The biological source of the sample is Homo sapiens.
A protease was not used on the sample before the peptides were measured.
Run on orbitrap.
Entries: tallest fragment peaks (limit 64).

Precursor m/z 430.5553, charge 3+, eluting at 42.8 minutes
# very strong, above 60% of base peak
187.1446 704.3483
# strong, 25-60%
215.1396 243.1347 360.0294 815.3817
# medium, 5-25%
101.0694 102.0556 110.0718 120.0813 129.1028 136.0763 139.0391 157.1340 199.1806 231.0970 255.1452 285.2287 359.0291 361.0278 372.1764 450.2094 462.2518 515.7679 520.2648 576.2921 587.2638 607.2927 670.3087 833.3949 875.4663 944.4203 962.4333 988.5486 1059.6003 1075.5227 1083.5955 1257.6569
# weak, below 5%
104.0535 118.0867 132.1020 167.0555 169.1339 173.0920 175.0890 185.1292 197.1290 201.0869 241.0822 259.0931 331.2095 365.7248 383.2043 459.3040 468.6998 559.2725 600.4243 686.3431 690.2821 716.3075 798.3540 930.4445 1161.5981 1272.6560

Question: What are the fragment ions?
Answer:
a2: 187.1446
y6: 704.3483
b2: 215.1396
y7-H2O: 815.3817
LE internal: 243.1347
y8-H2O: 944.4203
y9: 1075.5227
imm. E: 102.0556
imm. H: 110.0718
y8: 962.4333
y7: 833.3949
y5: 607.2927
PSHQ internal: 450.2094
y4: 520.2648
y2: 255.1452
LEE internal: 372.1764
EE-CO internal: 231.0970
y1: 118.0867
EE internal: 259.0931
y3: 383.2043
y6-H2O: 686.3431
b2-H2O: 197.1290
EE-H2O internal: 241.0822

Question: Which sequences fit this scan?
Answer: TLLEEPSHQHV
ID confidence: 99%